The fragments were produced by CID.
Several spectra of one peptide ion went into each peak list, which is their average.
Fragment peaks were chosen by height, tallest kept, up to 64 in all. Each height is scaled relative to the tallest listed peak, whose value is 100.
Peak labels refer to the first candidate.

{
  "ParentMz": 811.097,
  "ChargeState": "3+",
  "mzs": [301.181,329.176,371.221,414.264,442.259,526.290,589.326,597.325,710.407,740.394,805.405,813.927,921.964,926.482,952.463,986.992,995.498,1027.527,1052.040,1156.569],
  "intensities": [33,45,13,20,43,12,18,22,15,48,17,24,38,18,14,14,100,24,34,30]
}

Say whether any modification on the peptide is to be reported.
Yes, the peptide has deamidation on N7.

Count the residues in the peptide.
A total of 22 residues.

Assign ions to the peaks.
y(4) (526.290), y(5) +A (597.325), y(6) +L (710.407), y(8) +DT (926.482), y(9) +T (1027.527), y(10) +E (1156.569), y(13)²⁺ +PLI (740.394), y(14)²⁺ +F (813.927), y(16)²⁺ +N(deam)T (921.964), y(17)²⁺ +F (995.498), y(18)²⁺ +I (1052.040), b(4) (329.176), b(5) +I (442.259), b(6) +F (589.326), b(9) +N(deam)TF (952.463), y(17)-NH3²⁺ (986.992), a(4) (301.181), a(5) (414.264), internal SGLI (371.221)

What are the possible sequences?
#1 ASGLIFN(deam)TFPLIETDTLAEIHK (99%)

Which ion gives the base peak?
m/z 995.498 = y(17)²⁺; the last 17 residues (FNTFPLIETDTLAEIHK), charge 2+.